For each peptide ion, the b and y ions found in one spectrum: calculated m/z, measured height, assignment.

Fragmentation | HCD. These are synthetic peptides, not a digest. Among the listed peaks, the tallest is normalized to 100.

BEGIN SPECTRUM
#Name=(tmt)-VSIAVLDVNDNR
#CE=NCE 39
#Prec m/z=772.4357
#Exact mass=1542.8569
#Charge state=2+
mz: 175.119, int: 17 "y1"; mz: 289.162, int: 100 "y2"; mz: 329.239, int: 34 "b1"; mz: 404.189, int: 3 "y3"; mz: 416.271, int: 30 "b2"
mz: 518.232, int: 3 "y4"; mz: 529.355, int: 17 "b3"; mz: 600.392, int: 31 "b4"; mz: 617.300, int: 39 "y5"; mz: 699.460, int: 20 "b5"
mz: 732.327, int: 4 "y6"; mz: 812.544, int: 6 "b6"; mz: 845.411, int: 4 "y7"; mz: 927.571, int: 16 "b7"; mz: 944.480, int: 3 "y8"
mz: 1015.517, int: 6 "y9"; mz: 1026.640, int: 2 "b8"; mz: 1128.601, int: 2 "y10"; mz: 1215.633, int: 10 "y11"; mz: 1255.710, int: 3 "b10"
END SPECTRUM

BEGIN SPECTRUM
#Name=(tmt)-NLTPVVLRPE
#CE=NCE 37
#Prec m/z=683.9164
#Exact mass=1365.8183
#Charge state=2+
mz: 148.060, int: 1 "y1"; mz: 245.113, int: 83 "y2"; mz: 344.213, int: 100 "b1"; mz: 401.214, int: 12 "y3"; mz: 405.248, int: 1 "y7^2"
mz: 457.297, int: 65 "b2"; mz: 514.298, int: 21 "y4"; mz: 558.345, int: 97 "b3"; mz: 561.863, int: 72 "b8^2"; mz: 610.390, int: 9 "b9^2"
mz: 613.367, int: 9 "y5"; mz: 655.398, int: 3 "b4"; mz: 712.435, int: 4 "y6"; mz: 754.466, int: 59 "b5"; mz: 809.488, int: 71 "y7"
mz: 853.534, int: 38 "b6"; mz: 910.536, int: 25 "y8"; mz: 966.619, int: 12 "b7"; mz: 1023.620, int: 21 "y9"
END SPECTRUM

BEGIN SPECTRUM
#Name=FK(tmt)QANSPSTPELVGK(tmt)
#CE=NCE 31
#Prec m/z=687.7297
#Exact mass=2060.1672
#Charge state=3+
mz: 376.276, int: 33 "y1"; mz: 433.297, int: 100 "y2"; mz: 436.276, int: 33 "y6^2"; mz: 453.256, int: 8 "b6^2"; mz: 505.334, int: 17 "b2"
mz: 532.366, int: 58 "y3"; mz: 578.842, int: 8 "y9^2"; mz: 645.450, int: 33 "y4"; mz: 704.429, int: 17 "b4"; mz: 774.492, int: 8 "y5"
mz: 818.472, int: 17 "b5"; mz: 871.545, int: 75 "y6"; mz: 905.504, int: 25 "b6"; mz: 1190.637, int: 17 "b9"
END SPECTRUM

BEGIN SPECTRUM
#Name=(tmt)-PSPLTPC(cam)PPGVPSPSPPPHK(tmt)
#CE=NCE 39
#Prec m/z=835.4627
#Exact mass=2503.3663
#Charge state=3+
mz: 257.171, int: 24 "y2^2"; mz: 305.697, int: 34 "y3^2"; mz: 327.223, int: 1 "b1"; mz: 354.224, int: 73 "y4^2"; mz: 376.276, int: 54 "y1"
mz: 402.750, int: 92 "y5^2"; mz: 414.255, int: 35 "b2"; mz: 446.266, int: 9 "y6^2"; mz: 494.793, int: 10 "y7^2"; mz: 511.308, int: 1 "b3"
mz: 513.335, int: 29 "y2"; mz: 538.309, int: 6 "y8^2"; mz: 586.835, int: 8 "y9^2"; mz: 610.387, int: 78 "y3"; mz: 624.392, int: 39 "b4"
mz: 707.440, int: 81 "y4"; mz: 713.406, int: 1 "y12^2"; mz: 725.440, int: 100 "b5"; mz: 761.933, int: 7 "y13^2"; mz: 804.493, int: 79 "y5"
mz: 891.525, int: 23 "y6"; mz: 982.523, int: 54 "b7"; mz: 988.578, int: 13 "y7"; mz: 1075.610, int: 4 "y8"; mz: 1172.662, int: 21 "y9"
mz: 1233.650, int: 7 "b10"; mz: 1332.718, int: 7 "b11"; mz: 1425.805, int: 2 "y12"; mz: 1516.803, int: 2 "b13"
END SPECTRUM

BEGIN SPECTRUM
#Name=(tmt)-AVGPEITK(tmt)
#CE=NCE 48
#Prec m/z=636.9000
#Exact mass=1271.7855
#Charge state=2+
mz: 301.207, int: 100 "b1"; mz: 376.276, int: 22 "y1"; mz: 400.276, int: 25 "b2"; mz: 457.297, int: 14 "b3"; mz: 477.323, int: 19 "y2"
mz: 590.407, int: 7 "y3"; mz: 683.393, int: 11 "b5"; mz: 719.450, int: 2 "y4"; mz: 796.477, int: 2 "b6"; mz: 816.503, int: 3 "y5"
mz: 873.524, int: 5 "y6"; mz: 972.593, int: 1 "y7"
END SPECTRUM

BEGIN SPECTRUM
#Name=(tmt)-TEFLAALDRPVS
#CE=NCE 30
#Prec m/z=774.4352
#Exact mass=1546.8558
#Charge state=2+
mz: 205.118, int: 1 "y2"; mz: 302.171, int: 29 "y3"; mz: 331.218, int: 28 "b1"; mz: 458.272, int: 91 "y4"; mz: 460.260, int: 44 "b2"
mz: 573.299, int: 5 "y5"; mz: 607.329, int: 22 "b3"; mz: 623.853, int: 100 "b9^2"; mz: 672.380, int: 4 "b10^2"; mz: 686.383, int: 5 "y6"
mz: 720.413, int: 21 "b4"; mz: 721.914, int: 37 "b11^2"; mz: 757.420, int: 10 "y7"; mz: 791.450, int: 19 "b5"; mz: 828.457, int: 13 "y8"
mz: 862.487, int: 16 "b6"; mz: 941.541, int: 6 "y9"; mz: 975.571, int: 5 "b7"; mz: 1088.610, int: 8 "y10"; mz: 1090.598, int: 18 "b8"
mz: 1217.652, int: 3 "y11"
END SPECTRUM

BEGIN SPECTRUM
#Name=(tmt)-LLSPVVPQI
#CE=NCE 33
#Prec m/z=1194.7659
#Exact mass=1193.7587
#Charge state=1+
mz: 260.160, int: 2 "y2"; mz: 343.254, int: 25 "b1"; mz: 357.213, int: 27 "y3"; mz: 456.282, int: 3 "y4"; mz: 456.338, int: 33 "b2"
mz: 543.370, int: 54 "b3"; mz: 640.423, int: 4 "b4"; mz: 652.403, int: 4 "y6"; mz: 739.492, int: 84 "b5"; mz: 838.560, int: 100 "b6"
mz: 1063.671, int: 4 "b8"
END SPECTRUM